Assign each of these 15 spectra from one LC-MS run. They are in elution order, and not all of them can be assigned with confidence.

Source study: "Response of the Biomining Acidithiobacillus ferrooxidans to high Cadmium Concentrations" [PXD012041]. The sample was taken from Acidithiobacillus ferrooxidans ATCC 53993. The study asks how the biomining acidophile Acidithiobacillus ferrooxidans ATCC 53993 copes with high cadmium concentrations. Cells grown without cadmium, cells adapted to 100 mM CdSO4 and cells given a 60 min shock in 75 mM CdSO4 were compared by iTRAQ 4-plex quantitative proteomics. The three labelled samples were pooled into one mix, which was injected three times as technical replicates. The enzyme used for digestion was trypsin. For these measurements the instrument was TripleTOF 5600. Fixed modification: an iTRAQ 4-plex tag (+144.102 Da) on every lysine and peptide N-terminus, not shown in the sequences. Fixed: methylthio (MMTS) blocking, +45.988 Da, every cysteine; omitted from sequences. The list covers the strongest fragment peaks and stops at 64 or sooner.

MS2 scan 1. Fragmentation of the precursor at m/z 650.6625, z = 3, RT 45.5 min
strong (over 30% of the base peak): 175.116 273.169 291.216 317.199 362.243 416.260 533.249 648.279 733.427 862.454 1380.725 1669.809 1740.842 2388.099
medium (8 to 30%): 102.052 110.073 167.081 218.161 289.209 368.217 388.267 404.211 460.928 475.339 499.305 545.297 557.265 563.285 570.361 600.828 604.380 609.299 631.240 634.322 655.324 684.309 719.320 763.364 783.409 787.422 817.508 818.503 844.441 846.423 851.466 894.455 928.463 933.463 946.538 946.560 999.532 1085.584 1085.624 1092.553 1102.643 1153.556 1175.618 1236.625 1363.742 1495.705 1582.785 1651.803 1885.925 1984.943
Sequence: TAVM[+15.9949]AETSHEEELAK
How sure: 99%
Formula: C76[13C]6H136N20[15N]2O30S; Error: +0.1 ppm; Cleavages seen: 9 of 14; Residues whose order the peaks leave open: T1-A2, M4-E6, T7-S8, L13-A14
Annotation: 110.07 -> immonium H, 218.16 -> a_1, 291.22 -> y_1, 317.20 -> b_2, 388.27 -> a_3, 416.26 -> b_3, 475.34 -> y_3, 499.31 -> b_4-CH4SO, 545.30 -> b_4-H2O, 604.38 -> y_4, 733.43 -> y_5, 763.36 -> b_6, 844.44 -> y_6-H2O, 846.42 -> b_7-H2O, 862.45 -> y_6, 933.46 -> b_8-H2O, 999.53 -> y_7

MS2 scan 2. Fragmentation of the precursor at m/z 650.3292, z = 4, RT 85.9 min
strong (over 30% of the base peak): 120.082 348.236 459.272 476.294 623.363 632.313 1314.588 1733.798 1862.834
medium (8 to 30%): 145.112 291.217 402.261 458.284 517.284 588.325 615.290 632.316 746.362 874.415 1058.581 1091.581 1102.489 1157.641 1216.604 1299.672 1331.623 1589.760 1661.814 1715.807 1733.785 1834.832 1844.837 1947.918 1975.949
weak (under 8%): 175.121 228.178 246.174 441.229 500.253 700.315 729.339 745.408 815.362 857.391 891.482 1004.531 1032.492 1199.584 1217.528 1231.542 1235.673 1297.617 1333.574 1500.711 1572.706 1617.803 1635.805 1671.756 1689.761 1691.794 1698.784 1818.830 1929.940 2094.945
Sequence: TRDDNQWRDVSTDELFQGK
How sure: 99%
Formula: C105[13C]6H172N32[15N]2O38; Error: +6.3 ppm; Cleavages seen: 13 of 18; Residues whose order the peaks leave open: T1-R2, W7-R8, V10-D13
Annotation: 120.08 -> immonium F, 291.22 -> y_1, 348.24 -> y_2, 402.26 -> b_2, 458.28 -> y_3-H2O, 459.27 -> y_3-NH3, 476.29 -> y_3, 500.25 -> b_3-NH3, 517.28 -> b_3, 615.29 -> b_4-NH3, 623.36 -> y_4, 632.31 -> b_4, 729.34 -> b_5-NH3, 746.36 -> b_5, 857.39 -> b_6-NH3, 874.42 -> b_6, 1032.49 -> y_16-H2O 2+, 1199.58 -> b_8-NH3, 1216.60 -> b_8, 1314.59 -> b_9-NH3, 1331.62 -> b_9, 1500.71 -> b_11-NH3, 1715.81 -> b_13-H2O, 1733.80 -> b_13, 1844.84 -> b_14-H2O, 1862.83 -> b_14, 1947.92 -> a_15, 1975.95 -> b_15

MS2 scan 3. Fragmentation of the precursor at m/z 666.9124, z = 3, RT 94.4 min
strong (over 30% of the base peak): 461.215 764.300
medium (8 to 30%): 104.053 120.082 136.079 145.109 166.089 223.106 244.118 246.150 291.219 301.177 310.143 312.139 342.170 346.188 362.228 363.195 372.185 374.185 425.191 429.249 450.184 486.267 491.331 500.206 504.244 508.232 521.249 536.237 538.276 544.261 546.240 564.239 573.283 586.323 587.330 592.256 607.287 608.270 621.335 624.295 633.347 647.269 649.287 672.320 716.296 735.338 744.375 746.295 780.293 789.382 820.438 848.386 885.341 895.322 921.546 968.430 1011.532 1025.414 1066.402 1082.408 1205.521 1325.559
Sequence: SGGDMGDM[+15.9949]GGGMGGM[+15.9949]GGMGGF
How sure: 30%
Lower-ranked matches: SGGDMGDM[+15.9949]GGGM[+15.9949]GGMGGMGGF - 30%; SGGDMGDM[+15.9949]GGGMGGMGGM[+15.9949]GGF - 20%
Annotation under the best match: 104.05 -> immonium M, 120.08 -> immonium F, 145.11 -> cleaved tag, 166.09 -> y_1, 223.11 -> y_2, 346.19 -> b_3, 461.22 -> b_4, 592.26 -> b_5, 649.29 -> b_6, 746.30 -> b_7-H2O, 764.30 -> b_7, 1082.41 -> b_11

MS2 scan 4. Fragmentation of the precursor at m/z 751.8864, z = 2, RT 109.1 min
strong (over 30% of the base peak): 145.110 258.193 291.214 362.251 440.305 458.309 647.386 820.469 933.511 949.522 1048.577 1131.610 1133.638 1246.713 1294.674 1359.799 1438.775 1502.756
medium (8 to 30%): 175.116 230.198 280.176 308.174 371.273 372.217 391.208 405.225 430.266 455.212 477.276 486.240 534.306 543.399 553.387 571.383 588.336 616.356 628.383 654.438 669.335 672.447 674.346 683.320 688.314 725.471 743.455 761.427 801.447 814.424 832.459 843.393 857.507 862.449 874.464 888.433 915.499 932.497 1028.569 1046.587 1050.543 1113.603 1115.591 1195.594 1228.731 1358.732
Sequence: YM[+15.9949]VEGFAGVLTR
How sure: 90%
Formula: C65[13C]3H107N16[15N]O19S; Error: -9.2 ppm; Cleavages seen: 5 of 11; Residues whose order the peaks leave open: G5-T11
Annotation: 145.11 -> cleaved tag, 175.12 -> y_1, 280.18 -> a_1, 308.17 -> b_1, 372.22 -> y_3-NH3, 391.21 -> b_2-CH4SO, 455.21 -> b_2, 683.32 -> b_4, 820.47 -> y_8, 932.50 -> y_9-NH3, 949.52 -> y_9, 1048.58 -> y_10, 1050.54 -> b_9-CH4SO, 1195.59 -> y_11
Likely co-fragmented peptide: LLSLTANLGDAK, charge 2, m/z 752.45; its peaks: 291.21 -> y_1, 362.25 -> y_2, 458.31 -> b_3, 647.39 -> y_5, 672.45 -> b_5, 761.43 -> y_6, 933.51 -> y_8, 1246.71 -> y_11

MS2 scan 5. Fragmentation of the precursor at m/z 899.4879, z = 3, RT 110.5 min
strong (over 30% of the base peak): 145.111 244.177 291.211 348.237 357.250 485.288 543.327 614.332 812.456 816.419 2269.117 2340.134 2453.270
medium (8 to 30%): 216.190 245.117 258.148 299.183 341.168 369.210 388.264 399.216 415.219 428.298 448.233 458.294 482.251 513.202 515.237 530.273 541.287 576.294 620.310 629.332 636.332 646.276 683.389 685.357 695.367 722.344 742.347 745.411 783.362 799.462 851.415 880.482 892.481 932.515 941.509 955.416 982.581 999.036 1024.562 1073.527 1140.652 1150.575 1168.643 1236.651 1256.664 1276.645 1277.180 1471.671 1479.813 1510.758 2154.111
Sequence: VLADSADAADLSVRGEALLAEHGK
How sure: 90%
Formula: C110[13C]6H194N32[15N]2O39; Error: +1.3 ppm; Cleavages seen: 11 of 23; Residues whose order the peaks leave open: L2-A3, S5-D7, A8-D10, L11-R14, G15-E16, A17-A20
Annotation: 244.18 -> b_1, 291.21 -> y_1, 348.24 -> y_2, 415.22 -> int(DLSV), 428.30 -> b_3, 485.29 -> y_3, 543.33 -> b_4, 614.33 -> y_4, 683.39 -> b_6-H2O, 812.46 -> y_14 2+, 816.42 -> b_7, 932.52 -> y_17-NH3 2+, 982.58 -> y_8, 1073.53 -> b_10, 1168.64 -> y_10, 2154.11 -> y_20, 2269.12 -> y_21, 2453.27 -> y_23

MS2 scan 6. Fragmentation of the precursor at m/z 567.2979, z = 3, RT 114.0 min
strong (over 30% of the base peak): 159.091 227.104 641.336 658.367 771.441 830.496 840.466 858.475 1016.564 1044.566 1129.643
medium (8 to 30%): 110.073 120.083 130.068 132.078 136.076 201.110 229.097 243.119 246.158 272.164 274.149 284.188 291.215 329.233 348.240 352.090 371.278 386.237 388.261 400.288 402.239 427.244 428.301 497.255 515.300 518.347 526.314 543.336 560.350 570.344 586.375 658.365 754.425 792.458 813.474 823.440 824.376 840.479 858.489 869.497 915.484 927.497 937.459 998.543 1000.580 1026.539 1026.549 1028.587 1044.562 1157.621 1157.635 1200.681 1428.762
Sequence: RLEDLSWLAGGGGQP
How sure: 90%
Formula: C72[13C]3H118N21[15N]O23; Error: -5.4 ppm; Cleavages seen: 6 of 14; Residues whose order the peaks leave open: R1-E3, A9-P15
Annotation: 159.09 -> immonium W, 227.10 -> y_2-NH3, 526.31 -> b_3-NH3, 543.34 -> b_3, 641.34 -> b_4-NH3, 658.37 -> b_4, 754.43 -> b_5-NH3, 771.44 -> b_5, 840.47 -> b_6-H2O, 858.48 -> b_6, 1016.56 -> a_7, 1026.55 -> b_7-H2O, 1044.56 -> b_7, 1129.64 -> a_8, 1157.64 -> b_8

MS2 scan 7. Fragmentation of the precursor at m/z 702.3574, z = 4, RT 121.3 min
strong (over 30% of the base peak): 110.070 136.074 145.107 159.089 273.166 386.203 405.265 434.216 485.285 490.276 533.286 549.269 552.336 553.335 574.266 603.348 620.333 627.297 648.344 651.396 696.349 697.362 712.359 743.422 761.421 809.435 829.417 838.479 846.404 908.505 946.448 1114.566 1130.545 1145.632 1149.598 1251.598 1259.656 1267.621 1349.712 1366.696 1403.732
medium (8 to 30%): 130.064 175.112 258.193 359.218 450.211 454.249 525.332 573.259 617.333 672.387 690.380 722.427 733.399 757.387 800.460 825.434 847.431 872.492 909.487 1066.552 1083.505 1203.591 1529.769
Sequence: ITMLSASHEH[+15.9949]VYQPGWLYVAMGR
How sure: 75%
Lower-ranked matches: ITMLSASH[+15.9949]EHVYQPGWLYVAMGR - 20%
Annotation under the best match: 110.07 -> immonium H, 136.07 -> immonium Y, 159.09 -> immonium W, 258.19 -> b_1, 434.22 -> y_4, 490.28 -> b_3, 533.29 -> y_5, 672.39 -> b_5-H2O, 696.35 -> y_6, 712.36 -> y_12-NH3 2+, 743.42 -> b_6-H2O, 761.42 -> b_6, 809.44 -> y_7, 829.42 -> b_13 2+, 1114.57 -> b_9, 1149.60 -> y_10, 1267.62 -> b_10, 1366.70 -> b_11, 1529.77 -> b_12

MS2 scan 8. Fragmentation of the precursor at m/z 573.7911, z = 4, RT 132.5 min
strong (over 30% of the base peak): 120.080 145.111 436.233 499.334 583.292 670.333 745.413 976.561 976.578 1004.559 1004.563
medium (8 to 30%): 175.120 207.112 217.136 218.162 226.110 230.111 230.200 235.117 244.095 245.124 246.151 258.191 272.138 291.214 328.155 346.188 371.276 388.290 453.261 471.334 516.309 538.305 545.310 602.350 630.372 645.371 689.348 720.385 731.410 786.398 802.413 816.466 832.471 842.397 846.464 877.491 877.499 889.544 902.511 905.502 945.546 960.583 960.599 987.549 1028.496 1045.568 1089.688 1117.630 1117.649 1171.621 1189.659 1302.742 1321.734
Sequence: TTSFRPAVIFGEGDSFFNR
How sure: 90%
Formula: C102[13C]3H154N27[15N]O30; Error: -4.5 ppm; Cleavages seen: 8 of 18; Residues whose order the peaks leave open: T1-A7, F10-G11, E12-D14, F17-N18
Annotation: 120.08 -> immonium F, 145.11 -> cleaved tag, 175.12 -> y_1, 218.16 -> a_1, 244.10 -> int(GEG), 272.14 -> y_2-NH3, 436.23 -> y_3, 583.29 -> y_4, 670.33 -> y_5, 720.39 -> b_5-NH3, 745.41 -> b_13-H2O 2+, 877.50 -> a_7, 905.50 -> b_7, 976.58 -> a_8, 987.55 -> b_8-NH3, 1004.56 -> b_8, 1117.65 -> b_9, 1321.73 -> b_11

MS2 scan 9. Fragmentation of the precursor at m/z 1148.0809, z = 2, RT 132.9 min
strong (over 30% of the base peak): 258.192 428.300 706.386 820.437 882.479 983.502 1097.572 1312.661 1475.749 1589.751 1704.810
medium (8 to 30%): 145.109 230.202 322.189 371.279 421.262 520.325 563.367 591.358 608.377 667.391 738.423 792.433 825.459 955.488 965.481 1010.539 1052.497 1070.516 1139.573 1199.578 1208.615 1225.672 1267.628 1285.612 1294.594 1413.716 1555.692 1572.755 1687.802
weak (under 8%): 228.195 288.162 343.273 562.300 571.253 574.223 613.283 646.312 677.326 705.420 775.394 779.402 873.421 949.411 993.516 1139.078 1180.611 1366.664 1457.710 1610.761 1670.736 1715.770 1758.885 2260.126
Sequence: LIGYDNYSQSQGSAFVVFR
How sure: 99%
Formula: C102[13C]3H155N26[15N]O31; Error: +0.8 ppm; Cleavages seen: 17 of 18; Residues whose order the peaks leave open: F18-R19
Annotation: 145.11 -> cleaved tag, 230.20 -> a_1, 258.19 -> b_1, 322.19 -> y_2, 371.28 -> b_2, 421.26 -> y_3, 428.30 -> b_3, 520.33 -> y_4, 563.37 -> a_4, 591.36 -> b_4, 667.39 -> y_5, 706.39 -> b_5, 738.42 -> y_6, 792.43 -> a_6, 820.44 -> b_6, 825.46 -> y_7, 882.48 -> y_8, 965.48 -> b_7-H2O, 983.50 -> b_7, 993.52 -> y_9-NH3, 1010.54 -> y_9, 1052.50 -> b_8-H2O, 1070.52 -> b_8, 1097.57 -> y_10, 1139.08 -> parent-H2O 2+, 1139.57 -> parent-NH3 2+, 1208.62 -> y_11-NH3, 1267.63 -> b_10-H2O, 1285.61 -> b_10, 1312.66 -> y_12, 1457.71 -> y_13-H2O, 1475.75 -> y_13, 1572.76 -> y_14-NH3, 1589.75 -> y_14, 1610.76 -> b_14-H2O, 1687.80 -> y_15-NH3, 1704.81 -> y_15

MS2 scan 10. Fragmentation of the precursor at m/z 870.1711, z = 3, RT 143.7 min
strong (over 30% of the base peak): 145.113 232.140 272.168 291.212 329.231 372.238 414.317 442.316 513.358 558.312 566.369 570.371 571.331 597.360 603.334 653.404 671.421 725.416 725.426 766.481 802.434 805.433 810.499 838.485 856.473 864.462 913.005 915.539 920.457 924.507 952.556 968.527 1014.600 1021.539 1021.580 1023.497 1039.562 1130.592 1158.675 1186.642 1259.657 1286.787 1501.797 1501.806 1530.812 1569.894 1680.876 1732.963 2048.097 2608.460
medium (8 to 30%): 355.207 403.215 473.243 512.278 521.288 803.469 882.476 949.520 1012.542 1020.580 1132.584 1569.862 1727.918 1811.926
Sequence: ALLAGTIPPVKEPIDFSIGEPR
How sure: 99%
Formula: C115[13C]6H198N28[15N]2O33; Error: +1.3 ppm; Cleavages seen: 11 of 21; Residues whose order the peaks leave open: A1-L2, P9-E12, P13-I14, F16-E20, P21-R22
Annotation: 272.17 -> y_2, 329.23 -> b_2, 403.22 -> y_7 2+, 414.32 -> a_3, 442.32 -> b_3, 473.24 -> int(PIDF), 513.36 -> b_4, 570.37 -> b_5, 653.40 -> b_6-H2O, 671.42 -> b_6, 766.48 -> b_7-H2O, 805.43 -> y_7, 864.46 -> y_14 2+, 913.01 -> y_15 2+, 920.46 -> y_8, 1039.56 -> y_18-H2O 2+, 1130.59 -> y_10, 1727.92 -> y_14

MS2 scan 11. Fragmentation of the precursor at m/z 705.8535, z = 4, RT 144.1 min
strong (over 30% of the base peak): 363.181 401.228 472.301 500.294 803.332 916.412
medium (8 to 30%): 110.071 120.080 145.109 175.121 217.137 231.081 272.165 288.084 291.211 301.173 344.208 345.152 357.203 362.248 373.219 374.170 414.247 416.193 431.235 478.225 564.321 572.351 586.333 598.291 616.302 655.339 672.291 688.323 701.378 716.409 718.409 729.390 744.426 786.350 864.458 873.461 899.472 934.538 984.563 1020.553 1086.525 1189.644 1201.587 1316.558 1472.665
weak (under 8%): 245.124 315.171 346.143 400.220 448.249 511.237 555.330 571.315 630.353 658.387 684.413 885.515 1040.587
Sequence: AAGGVPFEFNTIGVDDGIIMGHDGMR
How sure: 99%
Formula: C120[13C]3H190N33[15N]O38S2; Error: +12.6 ppm; Cleavages seen: 13 of 25; Residues whose order the peaks leave open: A1-G3, P6-F7, F9-I12, G13-V14, G17-I18, G21-D23, G24-M25
Annotation: 110.07 -> immonium H, 120.08 -> immonium F, 145.11 -> cleaved tag, 175.12 -> y_1, 288.08 -> int(DDG), 344.21 -> b_3, 363.18 -> y_3, 374.17 -> int(PFE), 401.23 -> b_4, 472.30 -> a_5, 500.29 -> b_5, 672.29 -> y_6, 744.43 -> b_7, 803.33 -> y_7, 873.46 -> b_8, 916.41 -> y_8, 1086.53 -> y_10, 1201.59 -> y_22-H2O 2+, 1316.56 -> y_12, 1472.67 -> y_14

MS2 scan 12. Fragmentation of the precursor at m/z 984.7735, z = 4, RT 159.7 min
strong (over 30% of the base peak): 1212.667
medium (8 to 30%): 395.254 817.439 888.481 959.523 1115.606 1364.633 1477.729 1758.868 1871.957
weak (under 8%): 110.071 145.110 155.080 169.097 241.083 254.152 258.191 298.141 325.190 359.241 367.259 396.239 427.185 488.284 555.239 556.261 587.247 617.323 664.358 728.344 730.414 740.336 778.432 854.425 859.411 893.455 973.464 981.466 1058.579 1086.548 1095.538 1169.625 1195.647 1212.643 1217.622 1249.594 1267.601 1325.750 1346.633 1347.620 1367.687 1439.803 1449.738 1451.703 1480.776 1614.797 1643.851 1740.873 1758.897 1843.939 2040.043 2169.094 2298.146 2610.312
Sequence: IHPGDAMDKNLYDLPAEEQANIPGVAASLEEALR
How sure: 99%
Formula: C166[13C]6H275N45[15N]2O56S; Error: +17.0 ppm; Cleavages seen: 24 of 33; Residues whose order the peaks leave open: P3-D5, A6-D8, K9-N10, P15-A16, Q19-A20, A32-R34
Annotation: 110.07 -> immonium H, 145.11 -> cleaved tag, 169.10 -> int(PA), 254.15 -> int(PGV), 258.19 -> b_1, 298.14 -> int(PAE), 325.19 -> int(NIP), 359.24 -> y_3, 367.26 -> a_2, 395.25 -> b_2, 427.19 -> int(PAEE), 488.28 -> y_4, 555.24 -> int(PAEEQ), 617.32 -> y_5, 664.36 -> b_5, 730.41 -> y_6, 817.44 -> y_7, 888.48 -> y_8, 959.52 -> y_9, 981.47 -> b_8, 1058.58 -> y_10, 1115.61 -> y_11, 1195.65 -> y_12-NH3, 1212.67 -> y_12, 1325.75 -> y_13, 1367.69 -> b_10, 1439.80 -> y_14, 1480.78 -> b_11, 1643.85 -> b_12, 1740.87 -> b_13-H2O, 1758.87 -> b_13, 1871.96 -> b_14, 2040.04 -> b_16, 2169.09 -> b_17, 2298.15 -> b_18

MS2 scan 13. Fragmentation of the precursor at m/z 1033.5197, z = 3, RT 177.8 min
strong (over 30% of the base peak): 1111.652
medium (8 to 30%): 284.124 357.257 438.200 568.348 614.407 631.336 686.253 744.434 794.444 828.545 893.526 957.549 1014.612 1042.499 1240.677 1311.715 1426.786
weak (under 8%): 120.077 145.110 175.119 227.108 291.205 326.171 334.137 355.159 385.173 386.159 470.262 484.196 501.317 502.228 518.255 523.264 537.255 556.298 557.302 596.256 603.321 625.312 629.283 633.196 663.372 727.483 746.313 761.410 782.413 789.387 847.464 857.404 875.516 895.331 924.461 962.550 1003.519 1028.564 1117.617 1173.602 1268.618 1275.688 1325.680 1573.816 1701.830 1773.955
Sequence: VLPNPEVCPEGAEFDAEPGETIIAAALR
How sure: 99%
Formula: C133[13C]3H216N33[15N]O44S2; Error: +4.9 ppm; Cleavages seen: 16 of 27; Residues whose order the peaks leave open: V1-L2, P3-N4, P5-E6, P9-E10, G11-E13, F14-D15, G19-E20, A24-L27
Annotation: 145.11 -> cleaved tag, 175.12 -> y_1, 284.12 -> int(PEG), 326.17 -> int(PEV), 355.16 -> int(PEGA), 357.26 -> b_2, 385.17 -> int(PGET), 438.20 -> int(PNPE), 501.32 -> y_5, 568.35 -> b_4, 614.41 -> y_6, 727.48 -> y_7, 794.44 -> b_6, 828.55 -> y_8, 875.52 -> b_7-H2O, 893.53 -> b_7, 1014.61 -> y_10, 1042.50 -> b_8, 1111.65 -> y_11, 1240.68 -> y_12, 1268.62 -> b_10, 1311.72 -> y_13, 1573.82 -> y_15

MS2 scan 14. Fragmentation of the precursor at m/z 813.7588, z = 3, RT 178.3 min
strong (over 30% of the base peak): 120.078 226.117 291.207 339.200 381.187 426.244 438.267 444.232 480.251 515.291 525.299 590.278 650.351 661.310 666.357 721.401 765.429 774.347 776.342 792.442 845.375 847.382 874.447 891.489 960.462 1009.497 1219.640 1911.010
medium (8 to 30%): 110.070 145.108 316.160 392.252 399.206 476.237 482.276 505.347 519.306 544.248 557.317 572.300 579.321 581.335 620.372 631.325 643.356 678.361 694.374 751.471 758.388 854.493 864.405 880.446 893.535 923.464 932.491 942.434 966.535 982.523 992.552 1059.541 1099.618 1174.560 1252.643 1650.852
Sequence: AMENADALVDALSPQLVIPVND
How sure: 90%
Formula: C103[13C]3H175N26[15N]O36S; Error: +2.5 ppm; Cleavages seen: 8 of 21; Residues whose order the peaks leave open: A1-E3, A11-D22
Annotation: 476.24 -> b_3, 590.28 -> b_4, 661.31 -> b_5, 776.34 -> b_6, 847.38 -> b_7, 960.46 -> b_8, 1059.54 -> b_9, 1174.56 -> b_10

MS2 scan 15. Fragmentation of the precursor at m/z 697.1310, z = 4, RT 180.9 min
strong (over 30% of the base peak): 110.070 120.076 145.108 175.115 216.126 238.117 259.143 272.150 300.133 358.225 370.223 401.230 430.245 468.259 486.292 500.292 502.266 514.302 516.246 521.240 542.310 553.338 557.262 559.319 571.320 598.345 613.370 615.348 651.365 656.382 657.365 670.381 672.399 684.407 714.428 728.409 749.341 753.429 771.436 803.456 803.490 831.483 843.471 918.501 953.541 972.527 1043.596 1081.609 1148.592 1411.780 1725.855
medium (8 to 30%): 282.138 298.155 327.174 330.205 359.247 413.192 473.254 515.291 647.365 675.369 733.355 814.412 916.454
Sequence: QQIGIFSQAGSLPASALEEVIQQAR
How sure: 90%
Formula: C119[13C]3H201N34[15N]O39; Error: +2.0 ppm; Cleavages seen: 11 of 24; Residues whose order the peaks leave open: Q1-Q2, G4-I5, Q8-L12, P13-L17, Q22-R25
Annotation: 145.11 -> cleaved tag, 401.23 -> b_2, 502.27 -> y_4, 514.30 -> b_3, 615.35 -> y_5, 684.41 -> b_5, 714.43 -> y_6, 803.49 -> a_6, 831.48 -> b_6, 843.47 -> y_7, 918.50 -> b_7, 972.53 -> y_8, 1411.78 -> y_13